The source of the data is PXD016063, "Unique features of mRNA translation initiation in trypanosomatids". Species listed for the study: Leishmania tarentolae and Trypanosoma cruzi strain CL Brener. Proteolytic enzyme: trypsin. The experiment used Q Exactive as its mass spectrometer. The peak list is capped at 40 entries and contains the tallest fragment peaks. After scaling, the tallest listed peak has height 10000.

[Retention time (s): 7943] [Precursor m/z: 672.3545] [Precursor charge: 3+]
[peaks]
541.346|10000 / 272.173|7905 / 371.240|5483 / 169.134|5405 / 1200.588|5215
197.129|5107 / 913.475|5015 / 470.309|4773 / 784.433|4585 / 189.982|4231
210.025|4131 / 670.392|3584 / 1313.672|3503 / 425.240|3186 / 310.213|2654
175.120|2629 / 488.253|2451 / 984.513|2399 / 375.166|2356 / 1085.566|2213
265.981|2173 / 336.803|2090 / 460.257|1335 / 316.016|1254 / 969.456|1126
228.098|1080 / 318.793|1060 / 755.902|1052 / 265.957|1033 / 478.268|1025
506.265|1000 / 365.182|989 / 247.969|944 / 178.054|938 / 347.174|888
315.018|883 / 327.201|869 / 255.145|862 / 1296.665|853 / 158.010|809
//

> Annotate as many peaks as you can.
169.134 internal PV-CO | 175.120 y1+ | 197.129 internal PV | 228.098 b3-H2O+ | 255.145 y2-NH3+ | 272.173 y2+ | 310.213 internal LPV | 371.240 y3+ | 375.166 b4-H2O+ | 425.240 internal PVID | 470.309 y4+ | 478.268 a5+ | 488.253 b5-H2O+ | 506.265 b5+ | 541.346 y5+ | 670.392 y6+ | 784.433 y7+ | 913.475 y8+ | 984.513 y9+ | 1085.566 y10+ | 1200.588 y11+ | 1313.672 y12+

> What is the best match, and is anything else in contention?
GTSFLPVIDTAENEAVVPR
Estimated confidence: 0.99

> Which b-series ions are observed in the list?
b5.

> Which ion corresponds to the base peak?
The peak at m/z 541.346 belongs to y5+, i.e. the last 5 residues (AVVPR), charge 1+.

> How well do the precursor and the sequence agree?
The error is +2.3 ppm relative to the theoretical m/z of 672.3530.